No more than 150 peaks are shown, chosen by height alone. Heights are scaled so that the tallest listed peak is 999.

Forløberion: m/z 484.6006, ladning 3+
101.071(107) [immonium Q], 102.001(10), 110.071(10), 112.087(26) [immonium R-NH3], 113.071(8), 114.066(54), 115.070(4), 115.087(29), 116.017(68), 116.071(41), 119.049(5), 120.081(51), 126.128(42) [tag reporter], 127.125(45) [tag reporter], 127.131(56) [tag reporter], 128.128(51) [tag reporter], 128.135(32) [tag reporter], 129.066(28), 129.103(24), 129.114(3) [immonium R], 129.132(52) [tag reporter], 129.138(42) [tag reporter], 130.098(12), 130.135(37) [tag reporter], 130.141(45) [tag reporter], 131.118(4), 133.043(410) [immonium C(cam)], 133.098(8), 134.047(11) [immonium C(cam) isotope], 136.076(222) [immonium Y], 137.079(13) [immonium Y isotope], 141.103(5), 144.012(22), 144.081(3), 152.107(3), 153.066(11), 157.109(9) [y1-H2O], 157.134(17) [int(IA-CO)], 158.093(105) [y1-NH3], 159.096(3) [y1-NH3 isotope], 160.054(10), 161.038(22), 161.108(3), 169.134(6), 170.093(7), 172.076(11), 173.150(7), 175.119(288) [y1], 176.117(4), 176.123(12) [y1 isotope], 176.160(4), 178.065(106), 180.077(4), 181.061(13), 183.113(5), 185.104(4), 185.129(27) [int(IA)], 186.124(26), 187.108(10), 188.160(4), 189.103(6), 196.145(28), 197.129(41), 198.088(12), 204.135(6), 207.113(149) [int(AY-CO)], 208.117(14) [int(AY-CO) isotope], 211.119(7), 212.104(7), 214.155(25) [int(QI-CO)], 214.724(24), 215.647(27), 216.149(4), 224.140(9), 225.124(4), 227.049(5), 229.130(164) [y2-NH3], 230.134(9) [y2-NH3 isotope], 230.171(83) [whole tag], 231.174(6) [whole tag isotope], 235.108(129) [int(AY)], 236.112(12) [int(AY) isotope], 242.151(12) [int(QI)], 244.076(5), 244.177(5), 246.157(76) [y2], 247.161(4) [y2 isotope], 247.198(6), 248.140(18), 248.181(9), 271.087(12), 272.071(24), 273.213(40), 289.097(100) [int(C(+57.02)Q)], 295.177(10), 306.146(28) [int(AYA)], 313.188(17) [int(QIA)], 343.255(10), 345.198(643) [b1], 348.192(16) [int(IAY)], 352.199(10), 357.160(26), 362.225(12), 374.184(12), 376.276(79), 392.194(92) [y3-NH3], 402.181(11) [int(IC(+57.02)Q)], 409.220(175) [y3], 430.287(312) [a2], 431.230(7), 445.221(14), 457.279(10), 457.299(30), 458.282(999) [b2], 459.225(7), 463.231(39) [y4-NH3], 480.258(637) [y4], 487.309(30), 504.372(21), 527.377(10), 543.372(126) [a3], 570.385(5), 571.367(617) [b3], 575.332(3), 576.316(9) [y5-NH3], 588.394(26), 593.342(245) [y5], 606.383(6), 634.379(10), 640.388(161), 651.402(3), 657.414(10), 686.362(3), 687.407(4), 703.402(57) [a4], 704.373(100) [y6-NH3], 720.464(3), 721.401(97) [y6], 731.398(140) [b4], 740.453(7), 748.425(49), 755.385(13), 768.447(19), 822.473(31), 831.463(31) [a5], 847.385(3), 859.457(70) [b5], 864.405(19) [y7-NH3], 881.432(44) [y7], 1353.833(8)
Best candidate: (+229.16)-DIIC(+57.02)QIAYAR - 99%
Modified residues: a TMT 6/10/11-plex tag on the N-terminus and carbamidomethylation on C4
Explained intensity: 81%
Cleavages seen: 9 of 9
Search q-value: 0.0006
Organism: Homo sapiens
Residues whose order the peaks leave open: none

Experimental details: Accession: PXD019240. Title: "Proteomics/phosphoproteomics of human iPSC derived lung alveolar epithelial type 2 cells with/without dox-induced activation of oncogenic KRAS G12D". Material from Homo sapiens was analysed. Experimental condition: strain: iPSC line with NKX2-1 GFP and SFTPC tdTomato reporters; material: iPSC-derived alveolar epithelial type 2 cells; genotype: doxycycline-inducible KRAS G12D in AAVS1; extract: whole proteome; tmt mix: doxycycline vs vehicle. Peptides were generated by digestion with trypsin. Data were collected on Q Exactive HF-X. Where isotope peaks gave a fragment's charge, it was converted to its singly charged m/z.